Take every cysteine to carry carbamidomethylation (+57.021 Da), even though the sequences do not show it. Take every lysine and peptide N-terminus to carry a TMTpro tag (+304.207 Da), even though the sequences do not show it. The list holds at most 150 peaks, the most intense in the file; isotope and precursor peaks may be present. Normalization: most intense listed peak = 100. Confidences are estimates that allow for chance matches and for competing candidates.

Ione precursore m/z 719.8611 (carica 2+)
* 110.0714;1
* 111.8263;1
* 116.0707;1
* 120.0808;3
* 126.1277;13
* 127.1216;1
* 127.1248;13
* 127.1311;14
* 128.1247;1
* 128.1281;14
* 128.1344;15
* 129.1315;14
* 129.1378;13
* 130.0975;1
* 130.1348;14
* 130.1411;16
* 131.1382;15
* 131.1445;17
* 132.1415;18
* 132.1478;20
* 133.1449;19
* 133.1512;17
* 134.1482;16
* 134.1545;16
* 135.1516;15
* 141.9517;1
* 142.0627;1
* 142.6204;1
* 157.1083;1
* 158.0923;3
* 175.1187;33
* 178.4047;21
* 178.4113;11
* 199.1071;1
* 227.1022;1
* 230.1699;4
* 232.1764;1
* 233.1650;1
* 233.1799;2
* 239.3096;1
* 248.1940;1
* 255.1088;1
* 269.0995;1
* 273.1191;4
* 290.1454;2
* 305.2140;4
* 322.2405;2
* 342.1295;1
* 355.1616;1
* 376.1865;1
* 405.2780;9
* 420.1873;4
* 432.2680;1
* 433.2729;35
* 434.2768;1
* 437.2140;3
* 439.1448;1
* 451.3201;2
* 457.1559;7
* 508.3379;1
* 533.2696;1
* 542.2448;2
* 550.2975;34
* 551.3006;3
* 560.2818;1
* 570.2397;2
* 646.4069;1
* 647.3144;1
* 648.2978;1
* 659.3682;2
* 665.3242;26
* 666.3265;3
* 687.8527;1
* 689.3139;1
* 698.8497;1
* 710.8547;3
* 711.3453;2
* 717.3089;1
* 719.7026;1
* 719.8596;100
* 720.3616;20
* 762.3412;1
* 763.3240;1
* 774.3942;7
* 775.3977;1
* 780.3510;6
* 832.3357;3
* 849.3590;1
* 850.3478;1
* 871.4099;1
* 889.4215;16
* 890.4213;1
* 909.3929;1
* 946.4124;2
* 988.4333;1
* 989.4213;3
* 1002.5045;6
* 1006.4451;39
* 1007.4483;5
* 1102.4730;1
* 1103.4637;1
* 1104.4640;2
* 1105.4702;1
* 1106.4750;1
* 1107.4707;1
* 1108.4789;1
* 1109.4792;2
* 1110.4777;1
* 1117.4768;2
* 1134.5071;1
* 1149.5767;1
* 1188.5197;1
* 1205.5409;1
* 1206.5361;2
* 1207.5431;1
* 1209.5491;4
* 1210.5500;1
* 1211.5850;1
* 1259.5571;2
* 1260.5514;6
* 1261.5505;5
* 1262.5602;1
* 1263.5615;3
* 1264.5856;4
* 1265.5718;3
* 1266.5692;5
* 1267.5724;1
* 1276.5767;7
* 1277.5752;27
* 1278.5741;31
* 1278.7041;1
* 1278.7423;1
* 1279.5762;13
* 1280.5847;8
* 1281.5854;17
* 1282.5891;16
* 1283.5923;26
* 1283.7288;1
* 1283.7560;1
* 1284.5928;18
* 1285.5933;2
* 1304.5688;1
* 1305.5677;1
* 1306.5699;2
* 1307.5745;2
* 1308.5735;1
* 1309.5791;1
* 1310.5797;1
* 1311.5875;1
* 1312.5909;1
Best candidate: QPEDDLFDR 0.99
PTMs: only the fixed ones; Formula: C56[13C]7H96N14[15N]2O22; Monoisotopic mass: 1437.7061 Da; Backbone bonds with an ion: 8 of 8; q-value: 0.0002; Protein match: DNA topoisomerase 1 (TOP1, P11387); Location: 559-567; Order not shown by the fragments: none
What each peak is: 719.8596 (precursor++), 1006.4451 (y8), 433.2729 (b1), 550.2975 (y4), 175.1187 (y1), 665.3242 (y5), 720.3616 (precursor++ isotope), 132.1478 (tag reporter), 133.1449 (tag reporter), 132.1415 (tag reporter), 133.1512 (tag reporter), 131.1445 (tag reporter), 134.1482 (tag reporter), 130.1411 (tag reporter), 134.1545 (tag reporter), 889.4215 (b5), 128.1344 (tag reporter), 131.1382 (tag reporter), 135.1516 (tag reporter), 128.1281 (tag reporter), 130.1348 (tag reporter), 127.1311 (tag reporter), 129.1315 (tag reporter), 126.1277 (tag reporter), 129.1378 (tag reporter), 127.1248 (tag reporter), 405.2780 (a1), 774.3942 (b4), 457.1559 (PEDD internal), 780.3510 (y6), 1002.5045 (b6), 1007.4483 (y8 isotope), 305.2140 (tag ion), 273.1191 (y2-NH3), 420.1873 (y3-NH3), 120.0808 (imm F), 551.3006 (y4 isotope), 158.0923 (y1-NH3), 666.3265 (y5 isotope), 437.2140 (y3), 710.8547 (precursor-H2O++), 989.4213 (y8-NH3), 570.2397 (PEDDL internal), 290.1454 (y2), 711.3453 (precursor-NH3++), 659.3682 (b3), 909.3929 (y7), 1149.5767 (b7), 342.1295 (PED internal), 763.3240 (y6-NH3), 227.1022 (PE internal), 648.2978 (y5-NH3), 988.4333 (y8-H2O), 890.4213 (b5 isotope), 434.2768 (b1 isotope), 647.3144 (y5-H2O), 127.1216 (tag reporter), 717.3089 (PEDDLF internal), 775.3977 (b4 isotope), 762.3412 (y6-H2O), 157.1083 (y1-H2O), 128.1247 (tag reporter), 199.1071 (PE-CO internal), 533.2696 (y4-NH3), 871.4099 (b5-H2O), 376.1865 (DLF internal)

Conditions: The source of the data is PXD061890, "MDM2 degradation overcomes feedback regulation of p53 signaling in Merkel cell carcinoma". Material from Homo sapiens was analysed. Protein cleavage by trypsin. MS instrument: Orbitrap Fusion Lumos | fragmentation: HCD.